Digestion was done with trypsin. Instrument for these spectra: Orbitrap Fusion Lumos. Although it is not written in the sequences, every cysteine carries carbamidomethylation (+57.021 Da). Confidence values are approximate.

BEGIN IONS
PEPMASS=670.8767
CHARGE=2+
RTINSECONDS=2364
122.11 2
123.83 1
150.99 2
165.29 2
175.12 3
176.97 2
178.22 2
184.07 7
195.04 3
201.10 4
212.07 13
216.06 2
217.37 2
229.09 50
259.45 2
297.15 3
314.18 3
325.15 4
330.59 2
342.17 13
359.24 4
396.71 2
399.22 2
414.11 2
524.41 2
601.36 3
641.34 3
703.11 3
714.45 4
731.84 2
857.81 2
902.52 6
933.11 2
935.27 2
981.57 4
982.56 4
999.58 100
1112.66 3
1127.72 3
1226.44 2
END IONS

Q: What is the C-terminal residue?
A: Residue: arginine (R).

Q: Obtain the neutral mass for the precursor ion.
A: With 1.00728 as the proton mass, (m/z − 1.00728) × 2 = 1339.739 Da.

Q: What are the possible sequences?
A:
* NNIPSTLLELAR 0.99

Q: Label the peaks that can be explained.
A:
* 175.12 = y1
* 359.24 = y3
* 601.36 = y5
* 714.45 = y6
* 902.52 = y8
* 999.58 = y9
* 1112.66 = y10
* 229.09 = b2
* 342.17 = b3
* 981.57 = y9-H2O
* 982.56 = y9-NH3
* 212.07 = b2-NH3
* 325.15 = b3-NH3
* 201.10 = a2
* 314.18 = a3
* 399.22 = internal IPST
* 641.34 = internal PSTLLE

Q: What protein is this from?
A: histidine kinase (Fjoh_4842, A5FAC0), residues 1020 to 1031.

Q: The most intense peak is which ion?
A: That peak, m/z 999.58, is y9: the last 9 residues (PSTLLELAR), charge 1+.

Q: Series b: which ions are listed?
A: b2 and b3.

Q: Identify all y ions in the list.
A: y1, y3, y5, y6, y8, y9 and y10.